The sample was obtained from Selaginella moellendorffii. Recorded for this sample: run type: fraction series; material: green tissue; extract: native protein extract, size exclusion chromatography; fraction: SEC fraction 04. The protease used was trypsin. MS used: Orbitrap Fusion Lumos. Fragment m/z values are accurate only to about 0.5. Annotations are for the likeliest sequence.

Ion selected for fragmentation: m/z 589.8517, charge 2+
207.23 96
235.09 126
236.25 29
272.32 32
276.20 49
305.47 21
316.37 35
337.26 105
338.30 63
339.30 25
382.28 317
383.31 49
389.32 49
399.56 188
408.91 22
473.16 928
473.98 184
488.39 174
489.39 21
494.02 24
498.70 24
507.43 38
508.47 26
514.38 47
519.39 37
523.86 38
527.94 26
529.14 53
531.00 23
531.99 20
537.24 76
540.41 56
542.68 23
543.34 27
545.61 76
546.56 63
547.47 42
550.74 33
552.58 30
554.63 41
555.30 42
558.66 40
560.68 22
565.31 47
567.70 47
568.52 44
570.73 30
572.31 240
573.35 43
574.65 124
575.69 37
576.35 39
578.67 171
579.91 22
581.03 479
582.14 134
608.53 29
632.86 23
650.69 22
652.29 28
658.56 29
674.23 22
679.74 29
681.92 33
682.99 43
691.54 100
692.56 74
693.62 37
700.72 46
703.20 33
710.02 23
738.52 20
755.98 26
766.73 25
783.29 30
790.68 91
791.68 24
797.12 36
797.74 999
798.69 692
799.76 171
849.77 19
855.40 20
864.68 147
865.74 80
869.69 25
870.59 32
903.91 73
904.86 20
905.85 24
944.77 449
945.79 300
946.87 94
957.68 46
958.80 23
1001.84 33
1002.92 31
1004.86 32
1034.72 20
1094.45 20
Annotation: [(207.23, "a2"), (235.09, "b2"), (276.20, "y2"), (382.28, "b3"), (383.31, "b3 isotope"), (389.32, "y3"), (399.56, "y7++"), (473.16, "y8++"), (488.39, "y4"), (489.39, "y4 isotope"), (581.03, "prec-H2O++"), (691.54, "b6"), (700.72, "y6"), (790.68, "b7"), (791.68, "b7 isotope"), (797.74, "y7"), (944.77, "y8"), (945.79, "y8 isotope"), (1004.86, "b9")]
Hits:
- SFFPLVVLTR, probability 99%
Modifications: none
Chemical formula: C58H91N13O13
Monoisotopic mass: 1177.6859 Da
Matched intensity: 50%
Order taken from the database: S1-F2, L5-V6